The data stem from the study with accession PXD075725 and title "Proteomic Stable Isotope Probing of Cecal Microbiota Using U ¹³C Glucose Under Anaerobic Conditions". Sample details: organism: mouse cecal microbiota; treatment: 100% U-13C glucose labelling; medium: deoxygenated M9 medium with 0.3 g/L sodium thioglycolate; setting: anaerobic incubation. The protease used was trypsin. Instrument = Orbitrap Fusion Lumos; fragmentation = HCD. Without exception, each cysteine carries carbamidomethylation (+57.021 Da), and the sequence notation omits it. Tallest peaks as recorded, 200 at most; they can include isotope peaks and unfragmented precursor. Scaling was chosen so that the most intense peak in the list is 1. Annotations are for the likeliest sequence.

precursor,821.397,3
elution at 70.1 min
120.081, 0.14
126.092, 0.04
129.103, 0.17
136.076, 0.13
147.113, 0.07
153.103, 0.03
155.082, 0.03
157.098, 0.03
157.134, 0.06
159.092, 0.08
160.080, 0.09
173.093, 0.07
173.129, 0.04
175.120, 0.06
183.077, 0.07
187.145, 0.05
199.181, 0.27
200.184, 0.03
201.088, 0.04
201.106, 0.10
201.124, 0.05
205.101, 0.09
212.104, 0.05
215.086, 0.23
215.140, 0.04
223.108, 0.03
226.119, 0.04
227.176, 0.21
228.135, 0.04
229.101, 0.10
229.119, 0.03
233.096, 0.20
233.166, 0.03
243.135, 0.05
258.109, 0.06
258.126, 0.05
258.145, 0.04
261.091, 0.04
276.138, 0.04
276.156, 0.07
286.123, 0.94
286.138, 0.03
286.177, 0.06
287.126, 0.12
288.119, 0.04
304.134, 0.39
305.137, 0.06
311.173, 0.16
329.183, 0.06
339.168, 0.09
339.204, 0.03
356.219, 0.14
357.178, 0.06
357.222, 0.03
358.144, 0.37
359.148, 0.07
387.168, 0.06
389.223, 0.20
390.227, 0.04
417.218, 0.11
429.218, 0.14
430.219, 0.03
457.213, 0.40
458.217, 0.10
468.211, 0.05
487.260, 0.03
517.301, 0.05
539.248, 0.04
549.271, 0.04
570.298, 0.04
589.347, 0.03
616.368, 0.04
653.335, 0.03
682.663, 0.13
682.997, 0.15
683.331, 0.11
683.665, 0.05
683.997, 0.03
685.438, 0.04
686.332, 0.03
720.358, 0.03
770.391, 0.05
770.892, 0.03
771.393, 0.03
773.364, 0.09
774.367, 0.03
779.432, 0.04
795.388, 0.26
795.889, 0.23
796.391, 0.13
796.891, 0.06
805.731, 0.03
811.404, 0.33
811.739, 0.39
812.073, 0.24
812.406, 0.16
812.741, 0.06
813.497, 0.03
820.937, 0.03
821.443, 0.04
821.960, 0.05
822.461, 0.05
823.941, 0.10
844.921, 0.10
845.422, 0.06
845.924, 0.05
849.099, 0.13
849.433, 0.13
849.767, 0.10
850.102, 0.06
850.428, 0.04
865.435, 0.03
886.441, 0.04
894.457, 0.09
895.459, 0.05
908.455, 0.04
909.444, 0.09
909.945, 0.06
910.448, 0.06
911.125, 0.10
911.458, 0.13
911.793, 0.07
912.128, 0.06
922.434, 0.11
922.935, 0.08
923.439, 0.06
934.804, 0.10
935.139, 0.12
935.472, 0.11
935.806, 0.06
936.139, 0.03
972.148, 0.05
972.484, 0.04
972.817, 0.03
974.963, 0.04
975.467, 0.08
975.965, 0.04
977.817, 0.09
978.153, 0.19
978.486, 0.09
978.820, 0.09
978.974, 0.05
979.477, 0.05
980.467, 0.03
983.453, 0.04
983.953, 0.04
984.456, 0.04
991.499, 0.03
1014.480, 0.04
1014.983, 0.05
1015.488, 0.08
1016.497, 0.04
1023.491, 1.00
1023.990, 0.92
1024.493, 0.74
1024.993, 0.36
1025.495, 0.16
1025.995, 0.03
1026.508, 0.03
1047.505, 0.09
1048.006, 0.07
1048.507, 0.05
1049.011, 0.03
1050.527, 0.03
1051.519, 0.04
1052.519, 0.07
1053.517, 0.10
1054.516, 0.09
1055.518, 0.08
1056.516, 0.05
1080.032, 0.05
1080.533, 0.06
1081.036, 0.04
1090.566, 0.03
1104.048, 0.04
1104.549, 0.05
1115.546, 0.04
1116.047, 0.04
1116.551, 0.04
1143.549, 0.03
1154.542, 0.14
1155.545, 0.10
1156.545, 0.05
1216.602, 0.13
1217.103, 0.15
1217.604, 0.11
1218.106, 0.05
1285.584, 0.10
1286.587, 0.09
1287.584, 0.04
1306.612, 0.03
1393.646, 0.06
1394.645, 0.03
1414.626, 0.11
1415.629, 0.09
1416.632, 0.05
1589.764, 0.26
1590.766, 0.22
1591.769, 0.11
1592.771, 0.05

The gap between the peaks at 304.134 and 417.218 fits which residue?
The interval measures 113.084 and matches leucine or isoleucine (L/I), residue mass 113.084.

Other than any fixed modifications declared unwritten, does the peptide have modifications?
Modifications to report: none.

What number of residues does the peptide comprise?
It contains 21 residues.

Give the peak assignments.
129.10 y1-H2O, 136.08 immonium Y, 147.11 y1, 155.08 int. TA-H2O, 173.09 int. TA, 173.13 int. IS-CO, 201.11 int. PM-CO, 201.12 int. IS, 205.10 a2, 215.09 b2-H2O, 215.14 int. EI-CO, 229.10 int. PM, 229.12 int. EV, 233.10 b2, 243.14 int. EI, 258.11 int. QE, 258.15 y2-H2O, 261.09 int. ME, 276.14 a3, 276.16 y2, 286.12 b3-H2O, 286.18 int. TAL, 287.13 b3-H2O isotope, 304.13 b3, 305.14 b3 isotope, 358.14 int. PME, 359.15 int. PME isotope, 389.22 a4, 390.23 a4 isotope, 417.22 b4, 457.21 int. PMEV, 458.22 int. PMEV isotope, 549.27 y4, 653.34 int. PMEVPV, 686.33 y5, 720.36 y18+++, 773.36 y6, 774.37 y6 isotope, 795.39 y13++, 795.89 y13++ isotope, 796.39 y13++ 2nd isotope, 796.89 y13++ 3rd isotope, 844.92 y14++, 845.42 y14++ isotope, 845.92 y14++ 2nd isotope, 886.44 y7, 909.44 y15++, 909.95 y15++ isotope, 910.45 y15++ 2nd isotope, 974.96 y16++, 975.47 y16++ isotope, 975.97 y16++ 2nd isotope, 1014.48 y17-H2O++, 1014.98 y17-H2O++ isotope, 1015.49 y8, 1016.50 y8 isotope, 1023.49 y17++, 1023.99 y17++ isotope, 1024.49 y17++ 2nd isotope, 1024.99 y17++ 3rd isotope, 1080.03 y18++, 1080.53 y18++ isotope, 1081.04 y18++ 2nd isotope, 1115.55 y19++, 1116.05 y19++ isotope, 1116.55 y19++ 2nd isotope, 1143.55 y9, 1306.61 y10, 1393.65 y11, 1394.65 y11 isotope, 1589.76 y13, 1590.77 y13 isotope, 1591.77 y13 2nd isotope, 1592.77 y13 3rd isotope

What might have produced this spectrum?
MTALPMEVPVSYQEISHCIEK
Estimated probability: 99%